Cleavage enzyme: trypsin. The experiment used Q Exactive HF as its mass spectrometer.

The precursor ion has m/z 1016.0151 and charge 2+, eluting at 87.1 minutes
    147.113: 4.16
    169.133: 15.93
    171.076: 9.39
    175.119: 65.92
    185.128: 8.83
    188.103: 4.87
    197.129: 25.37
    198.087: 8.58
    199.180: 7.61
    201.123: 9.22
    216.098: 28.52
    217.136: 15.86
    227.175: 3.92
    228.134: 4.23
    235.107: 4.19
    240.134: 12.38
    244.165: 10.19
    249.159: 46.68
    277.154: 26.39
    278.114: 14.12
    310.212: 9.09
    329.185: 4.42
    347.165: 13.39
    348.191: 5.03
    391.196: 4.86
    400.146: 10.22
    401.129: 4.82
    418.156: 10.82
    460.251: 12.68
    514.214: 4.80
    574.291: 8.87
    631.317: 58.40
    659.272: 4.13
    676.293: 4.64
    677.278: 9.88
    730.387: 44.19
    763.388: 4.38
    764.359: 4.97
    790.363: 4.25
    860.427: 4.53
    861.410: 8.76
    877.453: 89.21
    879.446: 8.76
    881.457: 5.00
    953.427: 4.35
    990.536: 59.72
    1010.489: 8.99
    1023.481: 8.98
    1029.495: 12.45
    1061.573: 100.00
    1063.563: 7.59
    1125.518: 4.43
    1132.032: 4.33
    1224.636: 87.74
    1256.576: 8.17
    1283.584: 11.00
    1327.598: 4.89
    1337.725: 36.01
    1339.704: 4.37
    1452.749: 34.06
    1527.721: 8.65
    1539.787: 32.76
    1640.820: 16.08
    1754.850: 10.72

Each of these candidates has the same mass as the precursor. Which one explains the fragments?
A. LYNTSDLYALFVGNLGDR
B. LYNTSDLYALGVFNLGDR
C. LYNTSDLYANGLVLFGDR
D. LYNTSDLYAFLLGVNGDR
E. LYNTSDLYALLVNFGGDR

It's A: LYNTSDLYALFVGNLGDR.

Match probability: 99%
What each peak is: 175.119 = y1, 185.128 = int AL, 188.103 = int NT-CO, 198.087 = int NT-H2O, 216.098 = int NT, 228.134 = int NL, 235.107 = int YA, 249.159 = a2, 277.154 = b2, 278.114 = int YN, 347.165 = y3, 348.191 = int LYA, 391.196 = b3, 418.156 = int NTSD, 460.251 = y4, 574.291 = y5, 631.317 = y6, 676.293 = b6-H2O, 677.278 = b6-NH3, 730.387 = y7, 790.363 = b7-NH3, 860.427 = y8-NH3, 877.453 = y8, 953.427 = b8-NH3, 990.536 = y9, 1023.481 = b9-H2O, 1061.573 = y10, 1224.636 = y11, 1337.725 = y12, 1452.749 = y13, 1539.787 = y14, 1640.820 = y15, 1754.850 = y16